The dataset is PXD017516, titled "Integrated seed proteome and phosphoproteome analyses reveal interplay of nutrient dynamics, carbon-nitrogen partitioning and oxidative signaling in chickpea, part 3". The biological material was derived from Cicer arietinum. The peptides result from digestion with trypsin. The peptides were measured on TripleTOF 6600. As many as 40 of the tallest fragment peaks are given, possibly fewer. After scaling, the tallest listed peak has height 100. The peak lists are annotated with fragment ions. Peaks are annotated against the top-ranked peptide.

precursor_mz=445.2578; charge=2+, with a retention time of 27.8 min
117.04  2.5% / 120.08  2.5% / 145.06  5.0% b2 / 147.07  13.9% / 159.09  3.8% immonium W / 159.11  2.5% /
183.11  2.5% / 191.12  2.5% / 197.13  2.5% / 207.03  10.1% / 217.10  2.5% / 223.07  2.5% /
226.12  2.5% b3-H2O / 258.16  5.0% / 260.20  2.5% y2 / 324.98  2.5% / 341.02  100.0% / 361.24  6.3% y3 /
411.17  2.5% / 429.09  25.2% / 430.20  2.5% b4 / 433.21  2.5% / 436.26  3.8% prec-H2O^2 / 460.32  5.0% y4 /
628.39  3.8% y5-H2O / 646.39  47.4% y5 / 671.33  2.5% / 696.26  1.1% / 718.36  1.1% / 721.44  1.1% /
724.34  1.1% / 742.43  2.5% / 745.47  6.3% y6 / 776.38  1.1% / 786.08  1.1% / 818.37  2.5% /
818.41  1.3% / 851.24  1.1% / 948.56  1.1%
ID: GSVWVTLK
Confidence in the match: 90%
Theoretical neutral mass: 888.5069 Da | Precursor error: -6.6 ppm | Share of listed intensity explained: 31% | Bond coverage: 5 of 7 | Protein's organism: Cicer arietinum | Stretches of unproven order: G1-S2, L7-K8